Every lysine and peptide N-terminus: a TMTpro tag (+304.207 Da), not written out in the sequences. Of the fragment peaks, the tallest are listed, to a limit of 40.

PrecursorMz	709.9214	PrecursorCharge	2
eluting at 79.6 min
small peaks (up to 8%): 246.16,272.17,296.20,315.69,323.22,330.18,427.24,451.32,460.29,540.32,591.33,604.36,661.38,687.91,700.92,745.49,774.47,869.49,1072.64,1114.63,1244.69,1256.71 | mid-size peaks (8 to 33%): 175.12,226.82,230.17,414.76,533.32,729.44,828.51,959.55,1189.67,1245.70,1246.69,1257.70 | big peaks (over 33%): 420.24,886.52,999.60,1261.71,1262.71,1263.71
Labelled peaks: {"175.12": "y1", "246.16": "y2", "460.29": "y4", "591.33": "y5", "886.52": "y8", "999.60": "y9", "420.24": "b1", "533.32": "b2", "729.44": "b4", "828.51": "b5", "959.55": "b6", "1072.64": "b7", "330.18": "y3-NH3", "869.49": "y8-NH3", "700.92": "p-H2O++", "296.20": "int(PVV)", "427.24": "int(PVVM)", "540.32": "int(PVVML)"}
Top candidate: DIPVVMLTAR [very strong, 99%]
Chemical formula: C57[13C]7H112N14[15N]2O17S
Calculated monoisotopic mass: 1417.8288 Da
Cleavages seen: 8 of 9
Stretches of unproven order: P3-V4

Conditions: Digestion: trypsin. Instrument | Orbitrap Fusion Lumos.